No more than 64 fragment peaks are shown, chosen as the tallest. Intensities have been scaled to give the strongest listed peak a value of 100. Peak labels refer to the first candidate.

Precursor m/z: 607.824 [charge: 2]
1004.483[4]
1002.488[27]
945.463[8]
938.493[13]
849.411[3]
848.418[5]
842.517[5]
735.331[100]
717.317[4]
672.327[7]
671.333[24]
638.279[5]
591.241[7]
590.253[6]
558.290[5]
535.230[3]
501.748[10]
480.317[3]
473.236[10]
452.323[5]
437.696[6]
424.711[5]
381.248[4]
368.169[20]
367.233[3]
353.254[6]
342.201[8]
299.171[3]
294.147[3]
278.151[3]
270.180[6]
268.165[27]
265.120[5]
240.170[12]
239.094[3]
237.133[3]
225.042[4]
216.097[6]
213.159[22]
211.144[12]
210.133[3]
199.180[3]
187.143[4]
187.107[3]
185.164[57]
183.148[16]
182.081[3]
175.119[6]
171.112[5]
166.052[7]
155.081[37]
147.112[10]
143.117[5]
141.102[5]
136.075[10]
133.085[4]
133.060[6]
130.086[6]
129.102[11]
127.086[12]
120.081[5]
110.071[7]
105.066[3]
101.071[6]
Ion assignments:
y1: 147.112
y2: 294.147
y5: 638.279
y6: 735.331
y6^2: 368.169
y7: 848.418
y7^2: 424.711
y8: 945.463
y8^2: 473.236
y9: 1002.488
y9^2: 501.748
y10^2: 558.290
b2: 213.159
b3: 270.180
b4: 367.233
b5: 480.317
y1-18: 129.102
y1-17: 130.086
y6-64: 671.333
y6-18: 717.317
y9-64: 938.493
a2: 185.164
a5: 452.323
int. GP-28: 127.086
int. LG-28: 143.117
int. GP: 155.081
int. LG: 171.112
int. PL-28: 183.148
int. PL: 211.144
int. LGP: 268.165
int. LGPL: 381.248
immonium Q: 101.071
Call: VLGPLPSEQM[+15.9949]K [99%]
Cleavages seen: 8 of 10; Protein match: Cyclin-dependent kinase-like 5 (CDKL5, O76039); Residues: 226-236; Organism: Homo sapiens; Observed mass: 1213.633 Da

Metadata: The sample analysed here came from Homo sapiens. Recorded for this sample: extract: multidrug inhibitor bead kinase enrichment; method: 2 m monolithic silica-C18 column, Q Exactive. Protease: trypsin. Peptide fragmentation: HCD.